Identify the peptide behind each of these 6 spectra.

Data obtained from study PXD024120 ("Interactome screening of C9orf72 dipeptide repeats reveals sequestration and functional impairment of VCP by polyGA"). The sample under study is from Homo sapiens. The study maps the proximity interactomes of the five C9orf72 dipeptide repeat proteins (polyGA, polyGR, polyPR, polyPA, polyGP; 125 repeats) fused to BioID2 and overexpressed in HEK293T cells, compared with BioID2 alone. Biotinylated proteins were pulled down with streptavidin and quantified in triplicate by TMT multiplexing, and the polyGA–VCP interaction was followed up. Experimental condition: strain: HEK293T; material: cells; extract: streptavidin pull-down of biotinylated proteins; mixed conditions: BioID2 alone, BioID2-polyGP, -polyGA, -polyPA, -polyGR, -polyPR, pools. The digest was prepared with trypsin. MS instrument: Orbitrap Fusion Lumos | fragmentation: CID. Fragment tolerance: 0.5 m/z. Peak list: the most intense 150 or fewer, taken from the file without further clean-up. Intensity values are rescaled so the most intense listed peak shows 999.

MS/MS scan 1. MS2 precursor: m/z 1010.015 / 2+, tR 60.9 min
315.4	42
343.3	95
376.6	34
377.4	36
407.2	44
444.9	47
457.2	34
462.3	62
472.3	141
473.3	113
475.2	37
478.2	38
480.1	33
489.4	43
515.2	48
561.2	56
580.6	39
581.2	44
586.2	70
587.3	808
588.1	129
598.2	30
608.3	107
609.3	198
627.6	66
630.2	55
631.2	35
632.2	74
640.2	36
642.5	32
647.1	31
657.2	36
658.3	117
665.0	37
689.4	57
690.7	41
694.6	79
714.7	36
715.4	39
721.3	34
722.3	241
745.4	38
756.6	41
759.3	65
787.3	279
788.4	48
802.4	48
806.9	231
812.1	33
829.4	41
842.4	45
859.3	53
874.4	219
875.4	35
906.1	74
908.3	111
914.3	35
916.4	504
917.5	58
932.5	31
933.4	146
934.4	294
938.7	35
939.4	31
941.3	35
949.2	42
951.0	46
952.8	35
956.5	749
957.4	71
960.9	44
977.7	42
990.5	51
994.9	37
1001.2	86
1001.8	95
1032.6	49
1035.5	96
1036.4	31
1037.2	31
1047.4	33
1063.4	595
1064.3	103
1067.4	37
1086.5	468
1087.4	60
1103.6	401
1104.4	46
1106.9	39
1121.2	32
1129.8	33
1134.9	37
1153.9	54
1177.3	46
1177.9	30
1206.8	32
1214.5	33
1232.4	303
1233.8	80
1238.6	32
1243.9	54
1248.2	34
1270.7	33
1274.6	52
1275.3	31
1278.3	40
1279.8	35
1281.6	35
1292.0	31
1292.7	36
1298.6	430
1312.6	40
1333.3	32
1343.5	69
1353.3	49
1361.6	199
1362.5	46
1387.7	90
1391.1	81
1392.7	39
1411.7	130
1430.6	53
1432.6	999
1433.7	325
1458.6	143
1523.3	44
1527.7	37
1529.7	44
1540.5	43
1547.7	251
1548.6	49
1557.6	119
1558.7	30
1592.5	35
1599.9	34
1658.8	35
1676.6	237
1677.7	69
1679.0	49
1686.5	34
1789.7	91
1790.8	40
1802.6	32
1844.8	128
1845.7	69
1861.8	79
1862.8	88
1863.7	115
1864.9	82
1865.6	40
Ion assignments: 343.3: b1+; 472.3: b2+; 561.2: y5+; 587.3: b3+; 588.1: b3+ isotope; 630.2: a4+; 632.2: y6+; 658.3: b4+; 745.4: y7+; 759.3: a5+; 787.3: b5+; 788.4: b5+ isotope; 842.4: y8-NH3+; 859.3: y8+; 916.4: b6+; 917.5: b6+ isotope; 939.4: y9-NH3+; 956.5: y9+; 957.4: y9+ isotope; 1001.2: prec-H2O++; 1035.5: a7+; 1063.4: b7+; 1064.3: b7+ isotope; 1086.5: y10-NH3+; 1087.4: y10-NH3+ isotope; 1103.6: y10+; 1104.4: y10+ isotope; 1214.5: y11-H2O+; 1232.4: y11+; 1274.6: b9+; 1361.6: y12+; 1362.5: y12+ isotope; 1387.7: b10+; 1432.6: y13+; 1433.7: y13+ isotope; 1458.6: b11+; 1547.7: y14+; 1548.6: y14+ isotope; 1557.6: b12+; 1558.7: b12+ isotope; 1658.8: y15-H2O+; 1676.6: y15+; 1677.7: y15+ isotope; 1844.8: b15+; 1845.7: b15+ isotope
Best hit: (tmt)-IEDAEEFPNLAVASER - confident
Bonds covered: 13 of 15
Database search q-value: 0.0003
From protein: Selenocysteine insertion sequence-binding protein 2 (SECISBP2, Q96T21)
Protein's organism: Homo sapiens
Measured neutral mass: 2018.015 Da

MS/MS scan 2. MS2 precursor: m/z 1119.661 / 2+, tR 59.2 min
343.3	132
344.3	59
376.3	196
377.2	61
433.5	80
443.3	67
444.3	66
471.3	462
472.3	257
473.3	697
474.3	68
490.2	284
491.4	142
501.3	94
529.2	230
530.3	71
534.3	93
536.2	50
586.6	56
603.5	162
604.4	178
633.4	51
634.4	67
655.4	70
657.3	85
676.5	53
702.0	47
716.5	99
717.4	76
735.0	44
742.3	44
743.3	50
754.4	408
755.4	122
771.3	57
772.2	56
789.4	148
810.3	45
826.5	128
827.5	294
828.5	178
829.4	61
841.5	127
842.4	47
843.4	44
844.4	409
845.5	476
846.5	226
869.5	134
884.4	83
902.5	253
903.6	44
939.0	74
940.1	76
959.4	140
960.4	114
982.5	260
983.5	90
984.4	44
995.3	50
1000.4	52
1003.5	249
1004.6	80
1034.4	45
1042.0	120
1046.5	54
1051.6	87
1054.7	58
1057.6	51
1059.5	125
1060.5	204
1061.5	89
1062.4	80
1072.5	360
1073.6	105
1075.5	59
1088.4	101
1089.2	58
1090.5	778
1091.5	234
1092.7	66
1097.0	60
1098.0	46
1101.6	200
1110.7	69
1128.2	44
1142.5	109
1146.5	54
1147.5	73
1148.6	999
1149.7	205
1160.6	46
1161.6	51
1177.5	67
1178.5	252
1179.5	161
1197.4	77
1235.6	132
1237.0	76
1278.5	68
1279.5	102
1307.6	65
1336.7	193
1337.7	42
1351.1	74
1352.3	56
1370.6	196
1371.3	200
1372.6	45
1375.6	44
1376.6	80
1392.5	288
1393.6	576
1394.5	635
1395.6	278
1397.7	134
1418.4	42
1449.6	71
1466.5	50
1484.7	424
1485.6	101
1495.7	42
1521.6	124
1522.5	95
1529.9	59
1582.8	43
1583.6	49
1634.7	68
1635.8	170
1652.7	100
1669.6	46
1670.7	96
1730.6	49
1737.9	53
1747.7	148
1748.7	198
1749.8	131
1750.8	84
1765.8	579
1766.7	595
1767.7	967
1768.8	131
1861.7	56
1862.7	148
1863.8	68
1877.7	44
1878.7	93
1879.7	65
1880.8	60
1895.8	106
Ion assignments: 376.3: y1+; 377.2: y1+ isotope; 473.3: y2+ or a3+; 501.3: b3+; 657.3: y4+; 754.4: y5+; 755.4: y5+ isotope; 771.3: b7-H2O+; 789.4: b7+; 841.5: y6+; 842.4: y6+ isotope; 869.5: y16++; 884.4: b8-H2O+; 902.5: b8+; 903.6: b8+ isotope; 1003.5: b9+; 1004.6: b9+ isotope; 1051.6: y8+; 1072.5: b10-H2O+; 1073.6: b10-H2O+ isotope; 1090.5: b10+; 1091.5: b10+ isotope; 1110.7: prec-H2O++; 1148.6: y9+; 1149.7: y9+ isotope; 1235.6: y10+; 1336.7: y11+; 1337.7: y11+ isotope; 1397.7: b13+; 1484.7: b14+; 1485.6: b14+ isotope; 1652.7: b16+; 1765.8: b17+; 1766.7: b17+ isotope
Best hit: (tmt)-ALSSGGSITSPPLSPALPK(tmt) - confident
Bonds covered: 12 of 18
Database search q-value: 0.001
From protein: GRB10-interacting GYF protein 2 (GIGYF2, Q6Y7W6)
Protein's organism: Homo sapiens
Measured neutral mass: 2237.307 Da

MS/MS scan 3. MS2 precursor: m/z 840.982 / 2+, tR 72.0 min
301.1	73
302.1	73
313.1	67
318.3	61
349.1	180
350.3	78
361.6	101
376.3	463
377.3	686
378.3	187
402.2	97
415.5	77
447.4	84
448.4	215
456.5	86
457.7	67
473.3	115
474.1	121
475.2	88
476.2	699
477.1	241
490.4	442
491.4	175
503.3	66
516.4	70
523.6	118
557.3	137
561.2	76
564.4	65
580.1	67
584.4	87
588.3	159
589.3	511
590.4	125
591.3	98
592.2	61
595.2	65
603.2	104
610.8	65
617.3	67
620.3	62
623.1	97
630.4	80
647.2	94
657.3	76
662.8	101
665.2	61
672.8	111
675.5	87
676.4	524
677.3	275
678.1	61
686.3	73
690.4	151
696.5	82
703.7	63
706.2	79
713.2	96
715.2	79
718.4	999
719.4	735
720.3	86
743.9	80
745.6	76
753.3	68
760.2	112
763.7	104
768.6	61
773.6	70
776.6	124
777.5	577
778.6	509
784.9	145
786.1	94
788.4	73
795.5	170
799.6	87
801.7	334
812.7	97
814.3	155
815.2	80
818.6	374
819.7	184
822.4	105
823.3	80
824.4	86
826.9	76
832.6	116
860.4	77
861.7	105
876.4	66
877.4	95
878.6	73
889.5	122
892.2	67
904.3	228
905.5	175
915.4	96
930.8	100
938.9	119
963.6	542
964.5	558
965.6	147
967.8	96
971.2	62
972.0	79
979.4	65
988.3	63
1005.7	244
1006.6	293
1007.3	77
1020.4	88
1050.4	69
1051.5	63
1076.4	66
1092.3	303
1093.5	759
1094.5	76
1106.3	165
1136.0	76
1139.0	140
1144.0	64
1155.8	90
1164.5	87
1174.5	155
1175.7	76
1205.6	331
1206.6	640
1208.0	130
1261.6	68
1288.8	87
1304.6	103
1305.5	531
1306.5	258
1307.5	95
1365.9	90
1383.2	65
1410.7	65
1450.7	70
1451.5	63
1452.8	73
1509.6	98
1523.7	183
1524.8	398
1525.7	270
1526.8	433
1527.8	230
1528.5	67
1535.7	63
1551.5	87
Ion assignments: 349.1: a1+; 376.3: y1+; 377.3: b1+; 378.3: b1+ isotope; 448.4: a2+; 473.3: y2-NH3+ or y5-H2O++; 476.2: b2+; 477.1: b2+ isotope; 490.4: y2+; 491.4: y2+ isotope; 561.2: a3+; 589.3: b3+; 590.4: b3+ isotope; 676.4: y3+; 677.3: y3+ isotope; 718.4: b4+; 777.5: y4+; 904.3: b5+; 963.6: y5+; 1005.7: b6+; 1092.3: y6+; 1205.6: y7+; 1304.6: y8+; 1305.5: b8+; 1306.5: b8+ isotope
Best hit: (tmt)-FVLEWTWNK(tmt) - confident
Bonds covered: 8 of 8
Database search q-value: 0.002
From protein: Protein ELYS (AHCTF1, Q8WYP5)
Protein's organism: Homo sapiens
Measured neutral mass: 1679.949 Da

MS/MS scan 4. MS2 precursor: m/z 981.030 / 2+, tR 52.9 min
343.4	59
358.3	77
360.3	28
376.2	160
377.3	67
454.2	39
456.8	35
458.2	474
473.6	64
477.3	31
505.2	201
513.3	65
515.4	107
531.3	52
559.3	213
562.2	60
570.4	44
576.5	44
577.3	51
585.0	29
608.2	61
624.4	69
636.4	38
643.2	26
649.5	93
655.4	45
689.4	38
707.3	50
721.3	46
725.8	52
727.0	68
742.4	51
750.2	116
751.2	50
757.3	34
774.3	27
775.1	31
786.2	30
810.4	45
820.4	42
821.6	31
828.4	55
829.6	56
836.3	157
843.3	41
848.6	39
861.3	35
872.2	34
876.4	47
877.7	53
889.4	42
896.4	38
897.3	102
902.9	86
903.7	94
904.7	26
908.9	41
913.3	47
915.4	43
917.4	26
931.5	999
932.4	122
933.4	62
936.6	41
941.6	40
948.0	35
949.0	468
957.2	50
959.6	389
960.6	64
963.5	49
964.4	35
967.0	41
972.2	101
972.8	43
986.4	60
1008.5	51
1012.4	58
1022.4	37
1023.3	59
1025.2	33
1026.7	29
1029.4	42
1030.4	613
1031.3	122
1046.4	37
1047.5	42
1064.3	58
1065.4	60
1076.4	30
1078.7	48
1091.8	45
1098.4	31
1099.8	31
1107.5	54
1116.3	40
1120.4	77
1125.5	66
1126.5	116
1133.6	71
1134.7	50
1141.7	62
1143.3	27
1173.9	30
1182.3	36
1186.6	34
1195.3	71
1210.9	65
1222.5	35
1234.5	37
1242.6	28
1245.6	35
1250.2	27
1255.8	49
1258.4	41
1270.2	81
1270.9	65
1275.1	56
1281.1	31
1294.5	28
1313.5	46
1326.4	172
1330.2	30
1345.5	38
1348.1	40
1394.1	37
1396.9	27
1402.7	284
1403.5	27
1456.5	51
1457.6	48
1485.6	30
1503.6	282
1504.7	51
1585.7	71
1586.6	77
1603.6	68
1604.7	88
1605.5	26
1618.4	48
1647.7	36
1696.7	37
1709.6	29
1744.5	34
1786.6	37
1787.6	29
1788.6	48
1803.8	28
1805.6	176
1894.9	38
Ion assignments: 376.2: y1+; 458.2: b2+; 505.2: y2+; 531.3: a3+; 559.3: b3+; 721.3: y4+; 810.4: b6-H2O+; 828.4: b6+; 897.3: b7-H2O+; 915.4: b7+; 931.5: y6+; 932.4: y6+ isotope; 972.2: prec-H2O++; 1012.4: b8-H2O+; 1030.4: b8+; 1031.3: b8+ isotope; 1046.4: y7+; 1133.6: y8+; 1134.7: y8+ isotope; 1222.5: b10-H2O+; 1234.5: y9+; 1402.7: y11+; 1403.5: y11+ isotope; 1503.6: y12+; 1504.7: y12+ isotope; 1585.7: b13+; 1586.6: b13+ isotope
Best hit: (tmt)-LDTPATSDPLSEEK(tmt) - confident
Bonds covered: 9 of 13
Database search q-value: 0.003
From protein: E3 ubiquitin-protein ligase RNF10 (RNF10, Q8N5U6)
Protein's organism: Homo sapiens
Measured neutral mass: 1960.045 Da

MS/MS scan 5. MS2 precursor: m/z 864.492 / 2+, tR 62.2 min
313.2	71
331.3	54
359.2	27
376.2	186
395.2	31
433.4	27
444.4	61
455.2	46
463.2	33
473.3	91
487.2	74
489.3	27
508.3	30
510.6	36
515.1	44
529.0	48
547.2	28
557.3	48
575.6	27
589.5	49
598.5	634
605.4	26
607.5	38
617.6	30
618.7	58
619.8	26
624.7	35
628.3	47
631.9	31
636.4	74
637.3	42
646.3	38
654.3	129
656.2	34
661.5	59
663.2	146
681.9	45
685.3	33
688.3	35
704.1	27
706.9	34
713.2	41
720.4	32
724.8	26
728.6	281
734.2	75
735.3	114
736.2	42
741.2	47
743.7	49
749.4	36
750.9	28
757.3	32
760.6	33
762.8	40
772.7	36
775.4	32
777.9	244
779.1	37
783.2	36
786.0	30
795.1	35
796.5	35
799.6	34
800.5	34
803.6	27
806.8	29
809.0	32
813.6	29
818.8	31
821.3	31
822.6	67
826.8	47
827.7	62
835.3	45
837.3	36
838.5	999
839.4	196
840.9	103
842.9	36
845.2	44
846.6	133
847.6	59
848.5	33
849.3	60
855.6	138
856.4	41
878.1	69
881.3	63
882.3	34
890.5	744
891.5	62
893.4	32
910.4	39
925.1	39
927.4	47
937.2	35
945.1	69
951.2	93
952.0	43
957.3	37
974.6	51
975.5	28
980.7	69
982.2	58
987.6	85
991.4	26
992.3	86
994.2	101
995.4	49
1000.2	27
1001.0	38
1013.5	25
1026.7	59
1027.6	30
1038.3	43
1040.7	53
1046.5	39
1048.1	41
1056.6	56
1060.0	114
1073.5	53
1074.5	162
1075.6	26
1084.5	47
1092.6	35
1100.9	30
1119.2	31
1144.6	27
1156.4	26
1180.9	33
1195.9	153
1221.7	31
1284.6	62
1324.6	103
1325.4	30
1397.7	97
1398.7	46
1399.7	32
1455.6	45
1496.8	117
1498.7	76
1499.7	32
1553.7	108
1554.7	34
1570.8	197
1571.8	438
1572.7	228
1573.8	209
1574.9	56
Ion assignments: 376.2: a3+; 515.1: b4-H2O+; 557.3: y5+; 598.5: y9++; 654.3: y6+; 663.2: y10++; 728.6: y11++; 777.9: y12++ or b12++; 838.5: y8+; 839.4: y8+ isotope; 855.6: prec-H2O++; 890.5: b5+; 891.5: b5+ isotope; 987.6: b6+; 1056.6: b7-H2O+; 1074.5: b7+; 1075.6: b7+ isotope; 1195.9: y9+; 1284.6: b9+; 1324.6: y10+; 1325.4: y10+ isotope; 1397.7: b10+; 1398.7: b10+ isotope; 1496.8: b11+; 1553.7: b12+; 1554.7: b12+ isotope
Best hit: (ac)-MVMEK(tmt)PSPLLVGR - confident
Bonds covered: 11 of 12
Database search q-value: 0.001
Measured neutral mass: 1726.969 Da

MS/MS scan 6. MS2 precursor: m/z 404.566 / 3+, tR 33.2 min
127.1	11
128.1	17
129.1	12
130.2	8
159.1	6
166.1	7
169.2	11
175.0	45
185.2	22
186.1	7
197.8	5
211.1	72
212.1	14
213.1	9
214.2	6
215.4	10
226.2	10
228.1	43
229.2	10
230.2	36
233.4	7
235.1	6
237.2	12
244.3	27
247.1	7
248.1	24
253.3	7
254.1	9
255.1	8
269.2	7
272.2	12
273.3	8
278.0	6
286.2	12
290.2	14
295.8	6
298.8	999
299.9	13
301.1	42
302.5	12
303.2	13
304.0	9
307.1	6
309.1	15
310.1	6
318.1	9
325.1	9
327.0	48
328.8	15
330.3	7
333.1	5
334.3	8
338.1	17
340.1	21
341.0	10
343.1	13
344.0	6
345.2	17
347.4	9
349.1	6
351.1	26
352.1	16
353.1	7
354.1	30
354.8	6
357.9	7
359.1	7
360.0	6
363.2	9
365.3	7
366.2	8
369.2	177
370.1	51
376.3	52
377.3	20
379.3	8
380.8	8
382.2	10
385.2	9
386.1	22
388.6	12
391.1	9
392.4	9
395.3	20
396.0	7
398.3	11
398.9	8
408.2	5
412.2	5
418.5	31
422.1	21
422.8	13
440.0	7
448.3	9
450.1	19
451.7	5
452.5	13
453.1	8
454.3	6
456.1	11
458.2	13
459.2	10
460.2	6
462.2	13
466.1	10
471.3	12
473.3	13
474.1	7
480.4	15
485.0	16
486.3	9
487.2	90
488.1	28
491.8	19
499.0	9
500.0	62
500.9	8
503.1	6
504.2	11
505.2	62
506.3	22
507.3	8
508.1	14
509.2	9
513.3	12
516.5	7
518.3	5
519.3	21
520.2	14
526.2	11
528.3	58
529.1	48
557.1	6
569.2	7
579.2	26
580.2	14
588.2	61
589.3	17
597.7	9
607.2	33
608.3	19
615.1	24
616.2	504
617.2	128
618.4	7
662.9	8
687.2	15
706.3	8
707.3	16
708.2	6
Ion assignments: 175.0: y1+; 298.8: y5++; 301.1: b1+; 369.2: y3+; 370.1: y3+ isotope; 487.2: b2+; 488.1: b2+ isotope; 519.3: b7++; 588.2: a3+; 616.2: b3+; 617.2: b3+ isotope
Best hit: (tmt)-AWEARPPR - confident
Bonds covered: 5 of 7
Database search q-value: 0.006
From protein: Protein PRRC2B (PRRC2B, Q5JSZ5)
Protein's organism: Homo sapiens
Measured neutral mass: 1210.676 Da